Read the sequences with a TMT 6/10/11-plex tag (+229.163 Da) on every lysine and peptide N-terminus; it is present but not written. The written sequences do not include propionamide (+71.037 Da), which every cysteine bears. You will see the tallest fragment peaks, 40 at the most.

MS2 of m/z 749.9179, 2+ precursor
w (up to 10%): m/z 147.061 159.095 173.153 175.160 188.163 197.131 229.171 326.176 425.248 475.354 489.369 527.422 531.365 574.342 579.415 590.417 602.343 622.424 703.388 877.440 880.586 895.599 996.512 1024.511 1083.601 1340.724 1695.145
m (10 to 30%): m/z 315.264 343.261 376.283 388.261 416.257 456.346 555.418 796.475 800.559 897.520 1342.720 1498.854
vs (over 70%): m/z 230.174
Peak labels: 376.283 = y1; 475.354 = y2; 622.424 = y3; 796.475 = y4; 897.520 = y5; 1083.601 = y6; 416.257 = b1; 602.343 = b2; 703.388 = b3; 877.440 = b4; 1024.511 = b5; 388.261 = a1; 574.342 = a2; 996.512 = a5; 1498.854 = prec; 159.095 = Imm-W; 230.174 = tag ion
Rank 1: WWTCFVK, probability 99%
Chemical formula: C68[13C]8H109N13[15N]2O14S
Share of listed intensity explained: 57%
Cleavages seen: 6 of 6
Protein match: Actin-related protein 2/3 complex subunit 3 (Arpc3, Q9JM76)
Position in protein: 159-165
Species: Mus musculus
Measured neutral mass: 1497.821 Da

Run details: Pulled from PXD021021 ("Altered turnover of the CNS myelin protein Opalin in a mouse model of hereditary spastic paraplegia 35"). Sample from Mus musculus. Sample details: material: brain myelin; mixed conditions: wild type and FA2H knockout at 6, 13 and 17 months. For digestion, trypsin was used. The measurements were made on LTQ Orbitrap Velos. Fragments with a clear isotope pattern were recalculated as singly charged ions.